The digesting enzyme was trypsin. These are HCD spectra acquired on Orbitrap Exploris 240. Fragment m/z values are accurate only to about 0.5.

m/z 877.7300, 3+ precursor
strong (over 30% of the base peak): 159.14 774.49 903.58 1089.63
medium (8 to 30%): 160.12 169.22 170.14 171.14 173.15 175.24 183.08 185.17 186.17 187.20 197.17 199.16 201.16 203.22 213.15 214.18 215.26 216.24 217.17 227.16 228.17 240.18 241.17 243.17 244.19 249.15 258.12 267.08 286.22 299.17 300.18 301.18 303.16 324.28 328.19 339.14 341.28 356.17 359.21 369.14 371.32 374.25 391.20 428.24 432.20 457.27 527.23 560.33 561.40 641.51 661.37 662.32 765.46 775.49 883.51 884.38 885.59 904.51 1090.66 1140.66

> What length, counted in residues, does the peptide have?
Peptide length = 21 residues.

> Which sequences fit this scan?
MVGHESLEQEDTWWELTQEQR - 99%

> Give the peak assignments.
imm(W) at 159.14, y1 at 175.24, a2 at 203.22, b2-H2O or b4 2+ at 213.15, y2-NH3 at 286.22, y2 at 303.16, y3 at 432.20, y4 at 560.33, y4 M+1 at 561.40, b6 at 641.51, y5 at 661.37, y6 at 774.49, y6 M+1 at 775.49, b8 at 883.51, y7 at 903.58, y7 M+1 at 904.51, y8 at 1089.63, y8 M+1 at 1090.66, b10 at 1140.66

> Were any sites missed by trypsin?
There are none.